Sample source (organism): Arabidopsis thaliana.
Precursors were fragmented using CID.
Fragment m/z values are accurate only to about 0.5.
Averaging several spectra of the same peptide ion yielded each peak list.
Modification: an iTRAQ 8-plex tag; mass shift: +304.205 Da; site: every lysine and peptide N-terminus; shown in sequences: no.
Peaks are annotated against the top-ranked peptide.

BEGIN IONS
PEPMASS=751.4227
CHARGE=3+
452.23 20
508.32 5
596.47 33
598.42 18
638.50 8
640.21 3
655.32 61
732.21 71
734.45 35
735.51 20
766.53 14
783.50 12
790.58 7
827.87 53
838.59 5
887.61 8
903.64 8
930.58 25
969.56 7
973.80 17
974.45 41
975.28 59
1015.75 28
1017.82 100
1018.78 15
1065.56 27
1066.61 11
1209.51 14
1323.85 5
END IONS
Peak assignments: {"y3": 655.32, "b13 2+": 827.87, "b9-H2O 2+": 596.47, "b7": 1065.56, "y5": 930.58, "y2": 598.42, "y4-NH3": 766.53, "b9": 1209.51, "y4": 783.50, "b7 M+1": 1066.61, "y3-NH3": 638.50, "b12-H2O 2+": 790.58}
Sequence: NGILEAYSGIFQGFK 90%
Modified residues: only the fixed ones; Molecular formula: C91[13C]14H162N24[15N]2O28; Monoisotopic mass: 2251.2462 Da; Species: Arabidopsis thaliana